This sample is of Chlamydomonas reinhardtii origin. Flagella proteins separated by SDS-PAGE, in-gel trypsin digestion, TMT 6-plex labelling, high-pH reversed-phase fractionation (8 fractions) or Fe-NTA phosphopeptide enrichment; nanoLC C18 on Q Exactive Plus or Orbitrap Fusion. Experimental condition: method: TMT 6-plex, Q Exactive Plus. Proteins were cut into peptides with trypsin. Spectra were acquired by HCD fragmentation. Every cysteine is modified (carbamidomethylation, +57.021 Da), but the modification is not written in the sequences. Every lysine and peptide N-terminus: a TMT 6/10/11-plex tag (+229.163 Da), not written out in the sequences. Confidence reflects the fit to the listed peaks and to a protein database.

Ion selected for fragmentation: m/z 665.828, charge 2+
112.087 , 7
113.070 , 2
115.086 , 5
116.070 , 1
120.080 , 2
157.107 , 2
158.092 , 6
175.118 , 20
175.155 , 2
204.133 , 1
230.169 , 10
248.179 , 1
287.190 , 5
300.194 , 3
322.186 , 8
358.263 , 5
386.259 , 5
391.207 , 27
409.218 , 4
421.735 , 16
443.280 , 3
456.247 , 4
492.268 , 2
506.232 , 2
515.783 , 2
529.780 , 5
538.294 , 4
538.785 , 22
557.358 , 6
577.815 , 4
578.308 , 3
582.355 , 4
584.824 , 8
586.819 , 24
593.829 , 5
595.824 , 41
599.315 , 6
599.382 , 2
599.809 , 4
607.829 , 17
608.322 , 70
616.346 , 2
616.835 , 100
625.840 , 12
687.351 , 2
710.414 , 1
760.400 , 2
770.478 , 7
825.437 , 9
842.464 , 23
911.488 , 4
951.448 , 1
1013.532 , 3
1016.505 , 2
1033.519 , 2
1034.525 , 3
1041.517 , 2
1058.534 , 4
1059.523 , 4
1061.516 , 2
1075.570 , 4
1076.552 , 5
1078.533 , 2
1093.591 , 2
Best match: GVGRQDS(ph)FR [almost certain]
Elemental formula: C50[13C]4H89N17[15N]O19P; Calculated mass: 1329.6394 Da; Bond coverage: 7 of 8; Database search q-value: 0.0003; Residues whose order the peaks leave open: Q5-D6
Explained peaks: 175.118: y1 | 322.186: y2 | 287.190: b1 | 386.259: b2 | 443.280: b3 | 599.382: b4 | 300.194: b4++ | 842.464: b6 | 421.735: b6++ | 157.107: y1-H2O | 158.092: y1-NH3 | 391.207: y3-H3PO4 | 506.232: y4-H3PO4 | 582.355: b4-NH3 | 710.414: b5-NH3 | 825.437: b6-NH3 | 911.488: b7-H3PO4 | 456.247: b7-H3PO4++ | 529.780: b8-H3PO4++ | 358.263: a2 | 616.835: prec-H3PO4++ | 112.087: immonium R-NH3 | 120.080: immonium F | 230.169: whole tag